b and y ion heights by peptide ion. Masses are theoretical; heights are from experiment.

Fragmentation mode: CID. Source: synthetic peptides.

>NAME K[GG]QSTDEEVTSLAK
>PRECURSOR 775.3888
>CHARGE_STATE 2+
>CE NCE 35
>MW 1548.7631
# ProductMz,Intensity,Annotation
331.234,30,y3
371.204,200,b2
418.266,80,y4
458.236,70,b3
516.236,10,b8++
519.314,160,y5
559.283,40,b4
566.759,20,b9++
610.276,10,b10++
618.382,90,y6
654.320,20,y12++
674.310,100,b5
702.336,20,b12++
747.425,140,y7
803.353,30,b6
876.467,160,y8
932.396,50,b7
991.494,150,y9
1031.464,90,b8
1092.542,210,y10
1132.512,50,b9
1179.574,999,y11
1219.544,30,b10
1307.633,50,y12
1332.628,60,b11
1403.665,60,b12
//

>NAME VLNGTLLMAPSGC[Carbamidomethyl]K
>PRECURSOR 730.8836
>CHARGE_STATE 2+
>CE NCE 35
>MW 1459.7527
# ProductMz,Intensity,Annotation
307.143,20,y2
327.203,30,b3
364.165,40,y3
375.667,20,y7++
451.197,20,y4
485.272,60,b5
488.751,50,y9++
548.250,999,y5
598.356,210,b6
619.287,959,y6
624.807,170,y12++
681.349,40,y13++
711.440,230,b7
750.327,689,y7
842.480,340,b8
863.411,669,y8
913.518,460,b9
976.495,240,y9
1010.570,20,b10
1077.543,60,y10
1097.602,30,b11
1134.565,90,y11
1154.624,20,b12
1248.608,100,y12
1314.654,40,b13
//

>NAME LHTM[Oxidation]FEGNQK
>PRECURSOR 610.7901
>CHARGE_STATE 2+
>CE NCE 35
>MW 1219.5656
# ProductMz,Intensity,Annotation
251.150,719,b2
275.171,50,y2
288.143,30,y5++
352.198,80,b3
361.677,10,y6++
388.176,40,b6++
389.214,60,y3
435.195,30,y7++
446.236,729,y4
485.719,70,y8++
499.233,100,b4
537.737,70,b9++
554.248,789,y9++
575.278,150,y5
646.302,70,b5
722.347,140,y6
775.344,190,b6
832.366,50,b7
869.382,210,y7
946.409,50,b8
970.430,999,y8
1074.467,140,b9
//